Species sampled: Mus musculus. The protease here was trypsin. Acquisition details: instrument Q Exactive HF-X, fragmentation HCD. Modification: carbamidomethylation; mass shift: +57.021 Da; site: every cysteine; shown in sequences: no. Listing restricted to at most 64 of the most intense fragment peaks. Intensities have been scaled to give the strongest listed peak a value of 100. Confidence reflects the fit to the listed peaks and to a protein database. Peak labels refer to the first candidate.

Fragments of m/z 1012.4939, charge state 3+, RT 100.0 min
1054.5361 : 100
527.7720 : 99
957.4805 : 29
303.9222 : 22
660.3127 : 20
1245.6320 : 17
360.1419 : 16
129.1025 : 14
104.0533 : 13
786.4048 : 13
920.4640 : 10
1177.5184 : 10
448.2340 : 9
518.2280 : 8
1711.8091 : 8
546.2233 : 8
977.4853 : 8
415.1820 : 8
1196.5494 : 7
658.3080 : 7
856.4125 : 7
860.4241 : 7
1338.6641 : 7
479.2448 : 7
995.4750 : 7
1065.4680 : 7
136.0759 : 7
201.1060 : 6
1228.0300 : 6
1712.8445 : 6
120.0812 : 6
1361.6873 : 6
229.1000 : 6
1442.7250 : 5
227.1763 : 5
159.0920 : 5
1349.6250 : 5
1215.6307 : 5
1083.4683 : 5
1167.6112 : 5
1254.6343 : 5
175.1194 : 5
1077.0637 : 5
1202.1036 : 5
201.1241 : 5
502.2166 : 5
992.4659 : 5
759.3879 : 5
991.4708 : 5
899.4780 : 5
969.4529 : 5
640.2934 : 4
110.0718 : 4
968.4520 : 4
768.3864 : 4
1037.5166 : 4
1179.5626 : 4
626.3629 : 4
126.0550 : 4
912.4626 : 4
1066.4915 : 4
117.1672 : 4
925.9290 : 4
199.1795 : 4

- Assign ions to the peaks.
  175.1194  y1 +R
448.2340  y3 +CL
660.3127  y5 +PD
759.3879  y6 +V
860.4241  y7 +T
957.4805  y8 +P
479.2448  y8++
1054.5361  y9 +P
527.7720  y9++
1167.6112  y10 +L
1254.6343  y11 +S
1442.7250  y13 +TS
1711.8091  y16 +PGD
856.4125  y16++
920.4640  y17++ +K
1077.0637  y20++ +TVL
1202.1036  y22++ +SY
1245.6320  y23++ +S
1338.6641  y24++ +W
229.1000  b2 +MP
360.1419  b3 +M
546.2233  b4 +W
1083.4683  b9
1196.5494  b10 +L
991.4708  b18++
1037.5166  y9-NH3
1065.4680  b9-H2O
925.9290  b17-H2O++
1179.5626  b22-H2O++
201.1060  a2
518.2280  a4
201.1241  int TV
415.1820  int PMW
104.0533  imm. M
136.0759  imm. Y
159.0920  imm. W

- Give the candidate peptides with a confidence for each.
  MPMWSSYTVLKPGDTSSLPPTVPDCLR
Reliability: 99%
Next best: n/a